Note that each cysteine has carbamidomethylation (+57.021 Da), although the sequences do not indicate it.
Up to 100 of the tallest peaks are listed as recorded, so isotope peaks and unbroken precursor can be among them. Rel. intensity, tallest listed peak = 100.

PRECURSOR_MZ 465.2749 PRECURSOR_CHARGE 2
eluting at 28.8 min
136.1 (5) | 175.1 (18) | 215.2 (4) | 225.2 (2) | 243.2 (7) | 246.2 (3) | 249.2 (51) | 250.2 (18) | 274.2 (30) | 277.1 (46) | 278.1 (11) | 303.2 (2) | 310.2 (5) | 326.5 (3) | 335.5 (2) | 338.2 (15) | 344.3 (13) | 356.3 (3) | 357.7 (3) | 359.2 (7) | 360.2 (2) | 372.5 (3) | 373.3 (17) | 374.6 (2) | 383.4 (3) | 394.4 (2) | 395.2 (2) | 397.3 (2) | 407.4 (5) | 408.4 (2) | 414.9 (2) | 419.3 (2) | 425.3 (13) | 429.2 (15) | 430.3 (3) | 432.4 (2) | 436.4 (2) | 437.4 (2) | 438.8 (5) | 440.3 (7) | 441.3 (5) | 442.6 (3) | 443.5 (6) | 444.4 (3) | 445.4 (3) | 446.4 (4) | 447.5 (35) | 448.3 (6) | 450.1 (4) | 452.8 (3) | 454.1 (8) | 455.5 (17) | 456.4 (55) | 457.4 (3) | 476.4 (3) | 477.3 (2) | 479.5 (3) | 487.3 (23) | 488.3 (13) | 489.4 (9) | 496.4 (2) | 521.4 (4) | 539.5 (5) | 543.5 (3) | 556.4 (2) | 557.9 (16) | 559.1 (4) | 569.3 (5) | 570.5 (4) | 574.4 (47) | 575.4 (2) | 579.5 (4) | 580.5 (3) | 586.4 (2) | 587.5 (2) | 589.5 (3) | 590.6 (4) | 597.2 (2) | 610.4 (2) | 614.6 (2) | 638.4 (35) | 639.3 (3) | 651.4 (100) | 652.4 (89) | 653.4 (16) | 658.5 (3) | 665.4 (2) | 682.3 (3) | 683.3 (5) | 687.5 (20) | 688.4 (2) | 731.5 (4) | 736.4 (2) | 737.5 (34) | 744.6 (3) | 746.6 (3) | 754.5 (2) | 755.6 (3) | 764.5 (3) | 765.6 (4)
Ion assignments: y1 at 175.1; a2 at 215.2; b2 at 243.2; y2 at 274.2; b3-H2O at 338.2; y6^2 at 344.3; y3 at 373.3; b4-H2O at 425.3; prec-H2O^2 at 456.4; y4 at 487.3; y5 at 574.4; y5 isotope at 575.4; b6-H2O at 638.4; y6 at 687.5; y6 isotope at 688.4; b7-H2O at 737.5
Call: ELLSNVVR, 99%
Modified residues: none; Formula: C40H72N12O13; Error: +1.1 ppm; Matched intensity: 34%; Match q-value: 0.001; From protein: Sensor histidine kinase NarS (narS, O53857); Residues: 340-347; Taxon: Mycobacterium tuberculosis; Neutral mass: 928.535 Da; Residues the ladder does not order: E1-L2

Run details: Organism of origin: Mycobacterium tuberculosis variant bovis BCG. Experimental condition: strain: BCG; material: membrane vesicles; extract: SDS-PAGE in-gel tryptic digest. The protease here was trypsin. Data acquired on LTQ Orbitrap Velos Pro. MS2 resolution: low (0.5 m/z tolerance).